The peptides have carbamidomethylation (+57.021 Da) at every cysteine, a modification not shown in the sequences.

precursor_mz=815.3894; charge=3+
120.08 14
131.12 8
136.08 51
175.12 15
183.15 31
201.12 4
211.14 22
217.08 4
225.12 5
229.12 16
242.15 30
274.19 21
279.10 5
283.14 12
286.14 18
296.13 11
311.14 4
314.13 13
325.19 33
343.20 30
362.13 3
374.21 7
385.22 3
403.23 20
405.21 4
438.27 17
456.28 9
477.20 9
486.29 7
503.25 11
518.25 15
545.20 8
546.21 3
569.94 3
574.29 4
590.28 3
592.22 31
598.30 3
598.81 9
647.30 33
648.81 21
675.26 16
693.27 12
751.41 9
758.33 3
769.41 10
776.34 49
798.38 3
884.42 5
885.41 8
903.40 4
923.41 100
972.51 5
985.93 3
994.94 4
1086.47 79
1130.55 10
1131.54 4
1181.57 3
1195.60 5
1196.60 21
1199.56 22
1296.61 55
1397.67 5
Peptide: IQTLPSEYDTPLYFEEDEVR - high, 99%
Modifications: none; Mass error: +1.3 ppm; Share of listed intensity explained: 82%; Taxon: Homo sapiens; Order not shown by the fragments: I1-Q2, P5-E7, Y8-T10
Identified fragments: y1 = 175.12; y2 = 274.19; y3 = 403.23; y4 = 518.25; y5 = 647.30; y6 = 776.34; y7 = 923.41; y8 = 1086.47; y9 = 1199.56; y10 = 1296.61; y10²⁺ = 648.81; y16²⁺ = 994.94; b2 = 242.15; b3 = 343.20; b4 = 456.28; b7 = 769.41; y3-H2O = 385.22; y6-H2O = 758.33; y16-H2O²⁺ = 985.93; b2-NH3 = 225.12; b3-H2O = 325.19; b4-H2O = 438.27; int. LP-CO = 183.15; int. EV-CO = 201.12; int. LP = 211.14; int. SE = 217.08; int. EV = 229.12; int. YD = 279.10; int. YF-CO = 283.14; int. PSE-H2O = 296.13; int. YF = 311.14; int. PSE = 314.13; int. PLY = 374.21; int. PSEY = 477.20; int. PSEYD = 592.22; int. PSEYDT = 693.27; imm(F) = 120.08; imm(Y) = 136.08

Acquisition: Sample source (organism): Homo sapiens. Peptide fragmentation: HCD.